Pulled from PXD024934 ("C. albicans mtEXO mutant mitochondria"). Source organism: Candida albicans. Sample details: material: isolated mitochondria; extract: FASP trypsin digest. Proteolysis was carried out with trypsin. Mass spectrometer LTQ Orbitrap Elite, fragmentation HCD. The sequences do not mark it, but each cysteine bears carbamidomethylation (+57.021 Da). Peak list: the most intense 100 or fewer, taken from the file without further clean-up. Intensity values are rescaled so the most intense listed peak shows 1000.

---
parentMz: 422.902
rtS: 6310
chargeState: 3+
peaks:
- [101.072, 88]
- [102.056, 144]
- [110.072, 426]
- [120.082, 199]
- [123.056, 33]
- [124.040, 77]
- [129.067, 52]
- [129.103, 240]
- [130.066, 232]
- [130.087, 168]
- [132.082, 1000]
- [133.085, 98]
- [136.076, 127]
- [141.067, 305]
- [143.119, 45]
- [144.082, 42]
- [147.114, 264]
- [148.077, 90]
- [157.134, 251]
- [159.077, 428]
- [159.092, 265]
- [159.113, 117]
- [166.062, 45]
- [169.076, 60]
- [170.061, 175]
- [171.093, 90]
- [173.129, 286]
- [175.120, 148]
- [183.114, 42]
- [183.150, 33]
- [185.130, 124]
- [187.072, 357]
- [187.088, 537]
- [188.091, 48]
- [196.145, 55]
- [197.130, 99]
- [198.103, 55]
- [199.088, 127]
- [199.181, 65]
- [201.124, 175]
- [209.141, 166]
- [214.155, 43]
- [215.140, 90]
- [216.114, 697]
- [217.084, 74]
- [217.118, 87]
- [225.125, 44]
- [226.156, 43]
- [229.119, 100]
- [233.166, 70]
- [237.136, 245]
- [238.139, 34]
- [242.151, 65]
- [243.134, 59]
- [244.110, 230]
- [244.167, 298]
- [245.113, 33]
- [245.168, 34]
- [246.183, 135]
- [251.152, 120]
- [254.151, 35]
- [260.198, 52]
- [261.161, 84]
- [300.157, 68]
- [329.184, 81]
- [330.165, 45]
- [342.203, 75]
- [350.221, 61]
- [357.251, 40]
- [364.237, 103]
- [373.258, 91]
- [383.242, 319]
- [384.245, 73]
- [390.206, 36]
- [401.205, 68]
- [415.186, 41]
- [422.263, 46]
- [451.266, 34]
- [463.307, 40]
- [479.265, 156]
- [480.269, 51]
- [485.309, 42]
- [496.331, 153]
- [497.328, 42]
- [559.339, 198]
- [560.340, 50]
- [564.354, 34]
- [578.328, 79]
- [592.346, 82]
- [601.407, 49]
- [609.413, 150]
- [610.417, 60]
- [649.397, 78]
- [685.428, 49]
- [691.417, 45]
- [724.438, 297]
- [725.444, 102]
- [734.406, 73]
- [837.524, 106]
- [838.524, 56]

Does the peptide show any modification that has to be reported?
Modifications to report: none.

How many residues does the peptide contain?
11 residues in total.

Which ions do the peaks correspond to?
- imm(E), 102.06
- imm(H), 110.07
- y1-H2O+, 129.10
- y1-NH3+, 130.09
- y1+, 147.11
- imm(W), 159.09
- a2+, 216.11
- a2+ 13C, 217.12
- b2+, 244.11
- b2+ 13C, 245.11
- y2+, 246.18
- int. GEL, 300.16
- int. LDL, 342.20
- int. IHV, 350.22
- int. LIH, 364.24
- y3+, 383.24
- y3+ 13C, 384.25
- int. GELD, 415.19
- int. LIHV, 463.31
- int. DLIH, 479.27
- int. DLIH 13C, 480.27
- y4+, 496.33
- y5+, 609.41
- y5+ 13C, 610.42
- y6+, 724.44
- y6+ 13C, 725.44
- y7+, 837.52
- y7+ 13C, 838.52

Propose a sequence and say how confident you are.
GWGELDLIHVK - 98%

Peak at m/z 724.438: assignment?
The peak at m/z 724.438 is y6+: the last 6 residues (DLIHVK), charge 1+.

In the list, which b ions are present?
b2.